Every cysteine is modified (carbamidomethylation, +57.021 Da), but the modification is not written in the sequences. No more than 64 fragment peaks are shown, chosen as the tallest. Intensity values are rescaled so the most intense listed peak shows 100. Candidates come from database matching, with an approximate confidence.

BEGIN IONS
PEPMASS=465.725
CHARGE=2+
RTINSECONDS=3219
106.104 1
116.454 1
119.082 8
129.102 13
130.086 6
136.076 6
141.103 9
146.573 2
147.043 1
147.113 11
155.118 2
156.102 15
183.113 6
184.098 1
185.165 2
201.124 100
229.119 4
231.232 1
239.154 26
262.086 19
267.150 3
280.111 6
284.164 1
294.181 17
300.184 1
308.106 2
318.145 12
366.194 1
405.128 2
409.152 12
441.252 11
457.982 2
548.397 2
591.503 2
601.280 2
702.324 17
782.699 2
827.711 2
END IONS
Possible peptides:
* DITCFFK, 0.99
Mods: only the fixed ones
Elemental formula: C43H63N9O12S
Calculated mass: 929.4317 Da
Intensity explained: 66%
Residues whose order the peaks leave open: D1-I2
Labelled peaks: 129.102 [y1-H2O], 130.086 [y1-NH3], 147.113 [y1], 201.124 [a2], 229.119 [b2], 262.086 [int. TC], 280.111 [int. CF-CO], 294.181 [y2], 308.106 [int. CF], 409.152 [int. TCF], 441.252 [y3], 601.280 [y4], 702.324 [y5]

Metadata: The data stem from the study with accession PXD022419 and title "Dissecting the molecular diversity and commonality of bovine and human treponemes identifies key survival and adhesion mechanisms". Recorded for this sample: organism: Treponema pedis; material: cell pellet. Digestion of the proteins employed trypsin. Note that the instrument was Q Exactive.